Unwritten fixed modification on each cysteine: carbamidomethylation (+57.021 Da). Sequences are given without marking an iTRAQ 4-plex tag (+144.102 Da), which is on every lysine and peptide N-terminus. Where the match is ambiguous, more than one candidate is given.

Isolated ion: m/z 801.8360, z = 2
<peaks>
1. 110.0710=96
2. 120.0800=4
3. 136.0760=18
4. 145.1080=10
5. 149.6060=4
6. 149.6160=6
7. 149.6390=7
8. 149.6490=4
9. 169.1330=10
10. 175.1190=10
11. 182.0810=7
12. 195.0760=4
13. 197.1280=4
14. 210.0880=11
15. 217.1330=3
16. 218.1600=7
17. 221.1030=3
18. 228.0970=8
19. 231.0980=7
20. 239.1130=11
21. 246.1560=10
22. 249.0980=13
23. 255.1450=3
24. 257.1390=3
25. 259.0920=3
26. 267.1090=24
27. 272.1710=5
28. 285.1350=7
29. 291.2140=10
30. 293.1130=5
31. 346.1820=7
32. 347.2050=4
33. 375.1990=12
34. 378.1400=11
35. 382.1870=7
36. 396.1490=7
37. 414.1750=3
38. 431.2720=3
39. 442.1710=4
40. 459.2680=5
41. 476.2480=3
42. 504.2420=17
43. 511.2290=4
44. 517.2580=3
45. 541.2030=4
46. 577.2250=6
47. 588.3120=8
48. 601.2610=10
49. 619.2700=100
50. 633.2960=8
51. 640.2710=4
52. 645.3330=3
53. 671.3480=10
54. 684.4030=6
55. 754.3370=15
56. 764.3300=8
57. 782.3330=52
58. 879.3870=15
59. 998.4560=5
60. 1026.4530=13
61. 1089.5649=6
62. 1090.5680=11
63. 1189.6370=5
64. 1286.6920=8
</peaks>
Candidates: {"TEEDYPFHEEY": 0.99}
Chemical formula: C70[13C]3H95N14[15N]O26; Mass error: -4.3 ppm; Explained intensity: 73%; Bonds covered: 8 of 10; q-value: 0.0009; From protein: Aldo-keto reductase family 1 member B7 (Akr1b7, P21300); Observed mass: 1601.657 Da; Order not shown by the fragments: H8-E10
What each peak is: 619.27 is b4; 110.07 is imm. H; 782.33 is b5; 267.11 is internal HE; 136.08 is imm. Y; 504.24 is b3; 879.39 is b6; 754.34 is a5; 1026.45 is b7; 249.10 is internal HE-H2O; 375.20 is b2; 239.11 is internal HE-CO; 378.14 is internal HEE-H2O; 246.16 is b1; 145.11 is intact tag; 601.26 is b4-H2O; 218.16 is a1; 382.19 is internal PFH; 182.08 is y1; 231.10 is internal EE-CO; 396.15 is internal HEE; 285.14 is internal FH; 577.23 is y4; 998.46 is a7; 293.11 is y2-H2O; 347.21 is a2; 511.23 is internal PFHE; 640.27 is internal PFHEE; 120.08 is imm. F; 476.25 is a3; 257.14 is internal FH-CO; 259.09 is internal EE; 414.18 is internal FHE

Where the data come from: Sample organism: Mus musculus. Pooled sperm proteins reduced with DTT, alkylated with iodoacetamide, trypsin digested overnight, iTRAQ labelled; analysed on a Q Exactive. The sample: material: sperm; itraq mix: Cmtm4 knockout and wild type. Digestion enzyme: trypsin. Spectra were acquired on Q Exactive.